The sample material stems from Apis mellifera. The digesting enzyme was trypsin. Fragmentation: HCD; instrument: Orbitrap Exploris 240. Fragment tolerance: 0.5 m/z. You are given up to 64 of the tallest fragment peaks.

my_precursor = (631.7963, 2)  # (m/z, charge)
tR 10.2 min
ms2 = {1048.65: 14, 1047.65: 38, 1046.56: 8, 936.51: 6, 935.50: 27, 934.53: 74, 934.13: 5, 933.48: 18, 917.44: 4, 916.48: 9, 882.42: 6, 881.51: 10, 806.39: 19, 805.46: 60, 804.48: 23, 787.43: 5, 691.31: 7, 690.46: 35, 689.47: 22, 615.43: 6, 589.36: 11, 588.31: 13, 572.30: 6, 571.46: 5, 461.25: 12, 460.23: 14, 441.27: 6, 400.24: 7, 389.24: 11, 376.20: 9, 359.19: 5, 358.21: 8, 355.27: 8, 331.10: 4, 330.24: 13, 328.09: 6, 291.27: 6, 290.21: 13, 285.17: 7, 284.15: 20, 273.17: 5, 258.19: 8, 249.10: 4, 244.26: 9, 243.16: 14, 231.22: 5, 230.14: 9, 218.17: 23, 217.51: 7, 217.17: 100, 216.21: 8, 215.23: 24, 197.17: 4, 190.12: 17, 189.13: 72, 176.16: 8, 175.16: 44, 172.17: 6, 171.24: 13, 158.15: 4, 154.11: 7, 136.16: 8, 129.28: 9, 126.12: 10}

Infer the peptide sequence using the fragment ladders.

Precursor (2+) at m/z 631.7963: neutral mass 1261.578 Da.

y ladder as read from the C-terminus, with water plus a proton (19.018) as the base:
y1 175.16: +156.14 = R
y2 290.21: +115.05 = D
y3 389.24: +99.03 = V
y4 460.23: +70.99 = A
y6 689.47: +229.24 = possibly D + N, or K/Q + T (order not shown)
y7 804.48: +115.01 = D
y8 933.48: +129.00 = E
y9 1046.56: +113.08 = L/I
How far from the last y ion to MH+? 216.03 = possibly C + L/I, or D + T, or E + S (order not shown)

b ions, from the N-terminus, starting at a proton (1.007):
b2 217.17: +216.16 = possibly C + L/I, or D + T, or E + S (order not shown)
b3 330.24: +113.07 = L/I

The steps fix <216.16>LED<229.24>AVDR, where a mass stands for residues that they leave open. Leu and Ile weigh the same, so both are written L.

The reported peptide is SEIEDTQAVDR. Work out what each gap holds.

SE accounts for the 216.16 gap (calc. 216.075).
TQ accounts for the 229.24 gap (calc. 229.106).
Total: 1261.579 Da calculated, 1261.578 Da from the precursor.

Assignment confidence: 0.99
Peak annotations: y1-NH3+ at 158.15, y1+ at 175.16, a2+ at 189.13, b2+ at 217.17, y2-NH3+ at 273.17, y2+ at 290.21, b3+ at 330.24, y3+ at 389.24, b4-H2O+ at 441.27, y4+ at 460.23, y5+ or y10++ at 588.31, y6+ at 689.47, y7-NH3+ at 787.43, y7+ at 804.48, y8-NH3+ at 916.48, y8-NH3+ 13C at 917.44, y8+ at 933.48, y9+ at 1046.56